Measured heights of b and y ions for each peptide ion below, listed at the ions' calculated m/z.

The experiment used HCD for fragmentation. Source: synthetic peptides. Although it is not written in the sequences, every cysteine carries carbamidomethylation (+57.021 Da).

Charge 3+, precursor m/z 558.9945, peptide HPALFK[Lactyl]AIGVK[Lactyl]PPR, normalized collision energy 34
175.119 29 y(1)
185.116 2 y(3)(2+)
235.119 14 b(2)
272.172 3 y(2)
285.174 5 y(4)(2+)
306.156 2 b(3)
334.708 2 y(5)(2+)
369.224 35 y(3)
383.716 12 b(6)(2+)
419.235 8 b(7)(2+)
419.240 8 b(4)
566.309 6 b(5)
569.341 29 y(4)
668.409 17 y(5)
725.430 100 y(6)
766.425 14 b(6)
837.462 31 b(7)
838.515 22 y(7)
909.552 17 y(8)
950.546 3 b(8)
1007.567 5 b(9)
1106.636 5 b(10)

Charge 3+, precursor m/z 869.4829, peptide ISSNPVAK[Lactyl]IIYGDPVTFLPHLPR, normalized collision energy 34
175.119 42 y(1)
201.123 25 b(2)
272.172 29 y(2)
402.198 10 b(4)
522.315 10 y(4)
588.848 20 y(10)(2+)
619.367 100 y(5)
732.452 25 y(6)
756.404 23 y(13)(2+)
812.946 11 y(14)(2+)
879.520 21 y(7)
980.568 57 y(8)
982.557 17 b(9)
1079.636 14 y(9)
1176.689 98 y(10)
1291.716 13 y(11)
1348.737 35 y(12)
1511.801 25 y(13)
1624.885 15 y(14)
1626.874 12 b(15)

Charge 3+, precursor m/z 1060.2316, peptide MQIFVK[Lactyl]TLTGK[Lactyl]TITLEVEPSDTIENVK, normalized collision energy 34
147.113 17 y(1)
260.106 50 b(2)
360.224 16 y(3)
373.190 27 b(3)
489.267 22 y(4)
501.759 13 y(9)(2+)
520.259 14 b(4)
602.351 6 y(5)
619.327 10 b(5)
703.398 18 y(6)
818.425 6 y(7)
819.443 18 b(6)
905.457 11 y(8)
920.491 9 b(7)
1002.510 100 y(9)
1033.575 8 b(8)
1131.553 33 y(10)
1134.623 12 b(9)
1230.621 29 y(11)
1359.664 24 y(12)
1472.748 10 y(13)
1573.796 14 y(14)

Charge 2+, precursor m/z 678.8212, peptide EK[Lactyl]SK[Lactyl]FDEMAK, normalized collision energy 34
147.113 56 y(1)
218.150 29 y(2)
330.166 25 b(2)
349.190 31 y(3)
478.233 22 y(4)
593.260 47 y(5)
740.328 81 y(6)
940.444 26 y(7)
1027.476 100 y(8)
1227.593 5 y(9)

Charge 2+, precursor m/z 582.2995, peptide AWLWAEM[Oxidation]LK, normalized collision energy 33
147.113 5 y(1)
258.124 100 b(2)
260.197 4 y(2)
371.208 9 b(3)
397.199 2 y(6)(2+)
407.232 10 y(3)
536.275 9 y(4)
557.287 1 b(4)
607.312 33 y(5)
628.324 1 b(5)
793.391 48 y(6)
906.475 30 y(7)

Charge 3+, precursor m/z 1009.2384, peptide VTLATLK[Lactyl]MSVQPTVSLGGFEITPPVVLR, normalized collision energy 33
175.119 8 y(1)
201.123 5 b(2)
288.203 4 y(2)
292.200 1 y(5)(2+)
314.207 7 b(3)
340.726 7 y(6)(2+)
385.245 5 b(4)
387.271 7 y(3)
391.250 1 y(7)(2+)
486.292 7 b(5)
486.340 1 y(4)
583.393 6 y(5)
599.376 9 b(6)
614.358 1 y(11)(2+)
622.850 1 b(11)(2+)
680.445 100 y(6)
781.493 70 y(7)
799.492 12 b(7)
891.512 2 y(17)(2+)
894.577 40 y(8)
930.533 8 b(8)
955.541 1 y(18)(2+)
1017.565 3 b(9)
1023.620 38 y(9)
1116.633 3 b(10)
1170.688 14 y(10)
1227.710 28 y(11)
1244.692 5 b(11)
1284.731 54 y(12)
1397.815 8 y(13)
1484.847 17 y(14)
1583.916 2 y(15)
1684.963 1 y(16)
1782.016 4 y(17)
1910.075 1 y(18)

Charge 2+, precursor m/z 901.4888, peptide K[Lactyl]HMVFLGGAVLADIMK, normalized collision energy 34
147.113 11 y(1)
278.153 15 y(2)
338.182 100 b(2)
391.237 9 y(3)
469.223 55 b(3)
471.747 5 b(8)(2+)
506.264 9 y(4)
507.265 9 b(9)(2+)
556.800 4 b(10)(2+)
568.291 19 b(4)
577.301 11 y(5)
613.342 1 b(11)(2+)
690.385 14 y(6)
715.360 10 b(5)
789.454 4 y(7)
801.431 4 y(15)(2+)
828.436 12 b(15)(2+)
828.444 12 b(6)
860.491 2 y(8)
885.465 3 b(7)
917.512 4 y(9)
942.487 6 b(8)
974.534 26 y(10)
1013.524 23 b(9)
1087.618 14 y(11)
1112.592 14 b(10)
1225.676 5 b(11)
1234.686 20 y(12)
1296.713 2 b(12)
1333.755 15 y(13)
1411.740 11 b(13)
1464.795 19 y(14)

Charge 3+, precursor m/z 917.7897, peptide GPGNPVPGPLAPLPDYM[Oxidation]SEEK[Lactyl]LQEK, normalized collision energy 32
147.113 100 y(1)
212.103 6 b(3)
259.153 1 y(4)(2+)
276.155 19 y(2)
326.146 34 b(4)
404.214 17 y(3)
488.253 1 y(7)(2+)
517.298 49 y(4)
522.267 40 b(6)
605.287 6 y(9)(2+)
619.320 4 b(7)
676.341 12 b(8)
686.819 4 y(10)(2+)
717.414 25 y(5)
744.332 5 y(11)(2+)
792.859 70 y(12)(2+)
846.457 24 y(6)
886.478 22 b(10)
933.445 7 y(15)(2+)
957.515 63 b(11)
975.499 13 y(7)
1038.514 4 y(17)(2+)
1054.568 2 b(12)
1062.531 35 y(8)
1067.025 1 y(18)(2+)
1115.551 5 y(19)(2+)
1167.652 37 b(13)
1174.578 4 b(22)(2+)
1209.567 4 y(9)
1372.630 15 y(10)
1379.732 5 b(15)
1487.657 2 y(11)
1542.795 2 b(16)
1584.710 26 y(12)
1794.847 3 y(14)

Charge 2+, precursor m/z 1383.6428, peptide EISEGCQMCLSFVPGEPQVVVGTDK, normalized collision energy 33
147.113 17 y(1)
243.134 18 b(2)
519.277 22 y(5)
618.346 21 y(6)
942.525 51 y(9)
1225.642 100 y(12)

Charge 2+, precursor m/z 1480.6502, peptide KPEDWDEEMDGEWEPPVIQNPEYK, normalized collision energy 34
226.155 13 b(2)
310.176 42 y(2)
355.198 16 b(3)
470.225 17 b(4)
536.271 100 y(4)
650.314 23 y(5)
656.304 14 b(5)
771.331 12 b(6)
778.373 22 y(6)
891.457 17 y(7)
1029.416 18 b(8)
1087.578 19 y(9)
1184.631 86 y(10)

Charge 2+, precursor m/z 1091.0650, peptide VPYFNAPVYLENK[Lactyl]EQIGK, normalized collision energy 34
147.113 29 y(1)
197.128 80 b(2)
204.134 51 y(2)
317.218 34 y(3)
360.192 64 b(3)
445.277 26 y(4)
507.260 22 b(4)
574.320 25 y(5)
621.303 23 b(5)
692.340 43 b(6)
745.398 5 y(12)(2+)
774.436 24 y(6)
789.393 11 b(7)
804.409 11 b(13)(2+)
888.461 44 b(8)
888.479 44 y(7)
1017.521 36 y(8)
1051.525 11 b(9)
1130.605 31 y(9)
1164.609 6 b(10)
1293.651 38 b(11)
1293.668 38 y(10)
1407.694 7 b(12)
1489.790 100 y(12)
1560.827 12 y(13)
1607.810 6 b(13)
1674.870 18 y(14)
1736.853 24 b(14)

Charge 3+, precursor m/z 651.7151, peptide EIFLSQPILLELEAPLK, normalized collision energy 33
147.113 17 y(1)
243.134 51 b(2)
260.197 9 y(2)
279.168 2 y(5)(2+)
357.250 100 y(3)
390.202 31 b(3)
428.287 65 y(4)
503.286 14 b(4)
557.329 32 y(5)
590.318 7 b(5)
618.384 6 y(11)(2+)
670.413 52 y(6)
718.377 24 b(6)
799.456 68 y(7)
815.430 7 b(7)
912.540 63 y(8)
912.548 63 y(16)(2+)
928.514 8 b(8)
1025.624 71 y(9)
1041.598 4 b(9)
1138.708 6 y(10)
1235.761 26 y(11)
1450.852 1 y(13)

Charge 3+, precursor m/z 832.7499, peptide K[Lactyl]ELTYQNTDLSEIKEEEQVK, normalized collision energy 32
147.113 28 y(1)
246.181 12 y(2)
330.166 100 b(2)
374.240 12 y(3)
443.250 62 b(3)
501.777 3 y(8)(2+)
503.282 14 y(4)
544.298 3 b(4)
632.325 7 y(5)
723.870 5 y(12)(2+)
761.368 27 y(6)
774.394 3 y(13)(2+)
831.415 16 y(14)(2+)
835.420 3 b(6)
889.463 15 y(7)
895.444 26 y(15)(2+)
949.463 6 b(7)
976.976 42 y(16)(2+)
997.484 2 b(16)(2+)
1002.547 15 y(8)
1027.500 27 y(17)(2+)
1084.042 27 y(18)(2+)
1131.589 15 y(9)
1148.563 6 y(19)(2+)
1175.568 3 b(19)(2+)
1218.621 16 y(10)
1278.621 1 b(10)
1331.705 2 y(11)
1446.732 1 y(12)
1547.780 2 y(13)
1661.823 24 y(14)